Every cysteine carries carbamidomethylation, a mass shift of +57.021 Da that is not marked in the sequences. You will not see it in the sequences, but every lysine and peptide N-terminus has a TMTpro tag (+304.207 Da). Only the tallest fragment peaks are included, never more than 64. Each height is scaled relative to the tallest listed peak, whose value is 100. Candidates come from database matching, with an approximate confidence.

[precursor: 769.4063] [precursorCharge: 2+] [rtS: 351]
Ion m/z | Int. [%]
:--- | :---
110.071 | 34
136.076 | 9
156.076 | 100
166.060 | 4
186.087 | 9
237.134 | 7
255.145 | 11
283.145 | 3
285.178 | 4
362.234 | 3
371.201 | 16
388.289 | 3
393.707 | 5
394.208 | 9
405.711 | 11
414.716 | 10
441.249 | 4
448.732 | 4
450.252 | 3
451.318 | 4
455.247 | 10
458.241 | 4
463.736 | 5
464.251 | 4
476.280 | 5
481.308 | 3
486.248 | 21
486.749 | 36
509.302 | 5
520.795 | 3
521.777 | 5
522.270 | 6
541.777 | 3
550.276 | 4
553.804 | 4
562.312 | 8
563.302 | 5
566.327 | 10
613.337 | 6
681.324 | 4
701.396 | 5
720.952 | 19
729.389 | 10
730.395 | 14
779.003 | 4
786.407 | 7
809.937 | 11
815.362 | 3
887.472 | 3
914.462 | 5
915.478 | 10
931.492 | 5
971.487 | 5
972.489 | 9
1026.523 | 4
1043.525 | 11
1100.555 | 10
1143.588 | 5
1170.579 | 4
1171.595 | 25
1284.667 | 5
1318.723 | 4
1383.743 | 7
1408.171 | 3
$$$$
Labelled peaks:
156.076  y1 +H
255.145  y2 +V
972.489  y10
486.749  y10(2+)
362.234  b1 +G
509.302  b2 +F
566.327  b3 +G
729.389  b4 +Y
786.407  b5 +G
914.462  b6 +Q
971.487  b7 +G
1170.579  b10 +AGA
237.134  y2-H2O
481.308  a2
701.396  a4
186.087  GQ internal
110.071  H immonium
136.076  Y immonium
Rank 1: GFGYGQGAGALVH
Chance of being right: 99%
Next best: none close
Elemental formula: C64[13C]7H105N17[15N]2O19 | Monoisotopic mass: 1536.8010 Da | Precursor error: -1.9 ppm | Cleavages seen: 10 of 12 | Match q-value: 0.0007 | Taxon: Homo sapiens | Measured neutral mass: 1536.798 Da | Order not shown by the fragments: A8-A10

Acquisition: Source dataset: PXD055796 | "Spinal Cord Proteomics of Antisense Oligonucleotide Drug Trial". Organism: Homo sapiens. The sample: run type: fraction series; material: spinal cord tissue; extract: high-pH reversed-phase peptide fraction; fraction: 86. The enzyme used for digestion was trypsin. Spectra from Orbitrap Astral, fragmentation method HCD.